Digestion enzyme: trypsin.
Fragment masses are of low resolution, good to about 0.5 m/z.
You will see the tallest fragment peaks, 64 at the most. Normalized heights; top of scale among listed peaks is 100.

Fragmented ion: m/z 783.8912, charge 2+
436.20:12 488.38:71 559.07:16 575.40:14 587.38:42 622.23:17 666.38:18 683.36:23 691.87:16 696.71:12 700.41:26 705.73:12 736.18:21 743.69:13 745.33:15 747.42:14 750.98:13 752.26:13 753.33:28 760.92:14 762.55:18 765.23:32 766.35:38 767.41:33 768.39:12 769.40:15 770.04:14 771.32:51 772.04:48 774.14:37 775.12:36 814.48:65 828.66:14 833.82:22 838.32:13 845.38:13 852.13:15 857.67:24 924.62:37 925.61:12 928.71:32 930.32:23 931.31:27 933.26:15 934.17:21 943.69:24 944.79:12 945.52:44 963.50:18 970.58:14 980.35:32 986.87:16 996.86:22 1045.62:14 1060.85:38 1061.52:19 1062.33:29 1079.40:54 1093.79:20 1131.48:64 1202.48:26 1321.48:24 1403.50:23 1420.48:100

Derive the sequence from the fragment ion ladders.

At charge 2+, a precursor m/z of 783.8912 gives a neutral mass of 1565.768 Da.

Here is the y series, read from the C-terminus and starting from water plus a proton (19.018):
y(n) 488.38: +469.36 = an unresolved gap
y(n) 587.38: +99.00 = V
y(n) 700.41: +113.03 = L/I
y(n) 814.48: +114.07 = N
y(n) 945.52: +131.04 = M
y(n) 1131.48: +185.96 = W
y(n) 1202.48: +71.00 = A
Taking the last y ion from MH+ leaves 364.30 = an unresolved gap

From a start of one proton (1.007), the b ions read from the N-terminal end:
b(n) 436.20: +435.19 = an unresolved gap
b(n) 622.23: +186.03 = W
b(n) 753.33: +131.10 = M
b(n) 980.35: +227.02 = a gap (could be A + R, or K/Q + V, or L/I + N, in either order)
b(n) 1079.40: +99.05 = V
b(n) 1321.48: +242.08 = a gap (could be E + L/I, or K/Q + N, in either order)
b(n) 1420.48: +99.00 = V
Spacing between the final b ion and MH+ minus water: 128.28 = K/Q

Putting the steps together: [gap 364.30]AWMNLV[gap 242.08]V(K/Q). This is not a full sequence. Each L may be isoleucine.

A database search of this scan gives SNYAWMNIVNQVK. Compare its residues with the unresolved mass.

SNY weighs 364.138, for the gap of 364.30.
NQ weighs 242.102, for the gap of 242.08.
Calculated mass 1565.766 Da; observed 1565.768 Da.

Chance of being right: 0.99
Peak labels: y4 488.38, y5 587.38, y6 700.41, y7 814.48, y8 945.52, y9 1131.48, y10 1202.48, b4 436.20, b5 622.23, b6 753.33, b8 980.35, b9 1079.40, b11 1321.48, b12 1420.48, b6-NH3 736.18, b9-H2O 1061.52, b9-NH3 1062.33, b12-NH3 1403.50, y11++ or y6-NH3 683.36